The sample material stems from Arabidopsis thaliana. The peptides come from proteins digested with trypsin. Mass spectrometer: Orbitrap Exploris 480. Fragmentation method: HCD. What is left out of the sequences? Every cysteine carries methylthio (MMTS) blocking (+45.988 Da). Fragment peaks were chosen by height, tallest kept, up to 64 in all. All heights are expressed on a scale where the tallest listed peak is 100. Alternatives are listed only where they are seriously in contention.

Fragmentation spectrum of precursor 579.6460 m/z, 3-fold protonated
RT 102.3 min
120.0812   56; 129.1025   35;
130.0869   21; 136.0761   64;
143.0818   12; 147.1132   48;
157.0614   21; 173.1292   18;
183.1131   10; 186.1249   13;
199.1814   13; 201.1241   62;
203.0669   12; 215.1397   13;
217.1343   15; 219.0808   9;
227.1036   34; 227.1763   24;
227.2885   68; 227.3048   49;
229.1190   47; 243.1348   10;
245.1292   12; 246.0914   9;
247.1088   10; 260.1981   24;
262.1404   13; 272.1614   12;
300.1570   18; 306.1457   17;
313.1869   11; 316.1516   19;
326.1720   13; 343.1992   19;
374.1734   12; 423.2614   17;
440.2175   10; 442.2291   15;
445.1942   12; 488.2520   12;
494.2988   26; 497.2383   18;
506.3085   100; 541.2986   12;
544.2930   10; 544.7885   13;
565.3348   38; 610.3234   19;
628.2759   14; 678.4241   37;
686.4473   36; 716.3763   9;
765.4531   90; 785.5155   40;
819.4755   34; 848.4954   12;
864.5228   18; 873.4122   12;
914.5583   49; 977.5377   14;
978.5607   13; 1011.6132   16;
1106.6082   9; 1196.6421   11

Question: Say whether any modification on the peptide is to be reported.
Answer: None to report.

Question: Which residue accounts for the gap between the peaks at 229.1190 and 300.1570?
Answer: Subtraction gives 71.0380, which matches the residue mass of alanine (A) (71.0371).

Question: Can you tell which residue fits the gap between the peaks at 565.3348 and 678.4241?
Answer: The spacing of 113.0893 matches leucine or isoleucine (L/I), whose residue mass is 113.0841.

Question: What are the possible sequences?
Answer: VEAAGLSMNVSLAAYLK (confident)

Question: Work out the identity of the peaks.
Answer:
765.4531  y7
136.0761  imm(Y)
201.1241  a2
147.1132  y1
229.1190  b2
565.3348  y5
678.4241  y6
129.1025  y1-H2O
494.2988  y4
260.1981  y2
130.0869  y1-NH3
343.1992  int(SLAA)
610.3234  b7-H2O
300.1570  b3
864.5228  y8
306.1457  int(AAY)
423.2614  y3
978.5607  y9
541.2986  b6
272.1614  a3
873.4122  b9
1196.6421  y11
313.1869  int(AAGL)

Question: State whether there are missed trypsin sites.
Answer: It has none.

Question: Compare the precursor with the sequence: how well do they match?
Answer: With a calculated m/z of 579.6466, the error comes to -1.0 ppm.

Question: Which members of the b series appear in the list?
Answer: b2, b3, b6 and b9.

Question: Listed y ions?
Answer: y1, y2, y3, y4, y5, y6, y7, y8, y9 and y11.